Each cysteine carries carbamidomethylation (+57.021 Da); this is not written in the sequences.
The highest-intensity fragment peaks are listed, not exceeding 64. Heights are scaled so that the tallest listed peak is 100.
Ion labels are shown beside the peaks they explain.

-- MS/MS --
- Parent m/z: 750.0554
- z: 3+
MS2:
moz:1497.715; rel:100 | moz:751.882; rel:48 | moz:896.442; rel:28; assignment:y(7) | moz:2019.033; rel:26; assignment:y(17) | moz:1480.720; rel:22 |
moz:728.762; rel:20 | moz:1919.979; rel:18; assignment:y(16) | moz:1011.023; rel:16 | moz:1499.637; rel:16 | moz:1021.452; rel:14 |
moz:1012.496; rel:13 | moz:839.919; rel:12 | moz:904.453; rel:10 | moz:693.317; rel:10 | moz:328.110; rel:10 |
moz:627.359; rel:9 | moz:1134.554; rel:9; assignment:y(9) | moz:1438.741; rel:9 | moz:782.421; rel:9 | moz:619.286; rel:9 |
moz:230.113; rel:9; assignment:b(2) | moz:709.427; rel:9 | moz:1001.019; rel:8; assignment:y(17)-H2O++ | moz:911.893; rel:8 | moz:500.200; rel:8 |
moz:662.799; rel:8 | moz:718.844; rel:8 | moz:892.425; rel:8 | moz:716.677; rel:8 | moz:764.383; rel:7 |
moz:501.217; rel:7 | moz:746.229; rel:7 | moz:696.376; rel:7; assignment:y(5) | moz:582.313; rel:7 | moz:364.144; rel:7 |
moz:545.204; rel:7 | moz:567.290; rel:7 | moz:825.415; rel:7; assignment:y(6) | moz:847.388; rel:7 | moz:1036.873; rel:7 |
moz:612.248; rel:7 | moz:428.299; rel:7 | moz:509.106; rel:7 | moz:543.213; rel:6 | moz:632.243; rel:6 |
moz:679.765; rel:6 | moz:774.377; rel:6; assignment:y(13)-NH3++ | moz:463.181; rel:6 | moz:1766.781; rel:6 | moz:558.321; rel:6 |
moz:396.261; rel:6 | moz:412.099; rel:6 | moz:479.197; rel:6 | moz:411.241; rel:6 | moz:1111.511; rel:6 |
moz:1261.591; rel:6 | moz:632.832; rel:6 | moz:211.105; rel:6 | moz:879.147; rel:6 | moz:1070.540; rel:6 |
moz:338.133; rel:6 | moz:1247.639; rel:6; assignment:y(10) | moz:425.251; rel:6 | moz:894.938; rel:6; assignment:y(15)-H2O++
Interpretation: TQVLELETSLHTAEETYKR (confidence 90%)
Mods: none; Molecular formula: C97H158N26O35; Calculated mass: 2247.1383 Da; Explained intensity: 18%; Backbone bonds with an ion: 7 of 18; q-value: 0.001; From protein: Golgb1 protein (Golgb1, B2RWW2); Location: 692-710; Protein's organism: Mus musculus; Precursor neutral mass: 2247.144 Da

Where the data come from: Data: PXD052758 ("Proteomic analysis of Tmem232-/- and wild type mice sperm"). The sample material stems from Mus musculus. The sample: material: sperm from caudal epididymis; time: 8 weeks old; multiplexed genotypes: Tmem232 knockout and wild type. The protease here was trypsin. Source instrument: timsTOF Pro. These are deconvoluted peaks, so an ion of higher charge, the precursor included, can appear at its 1+ m/z.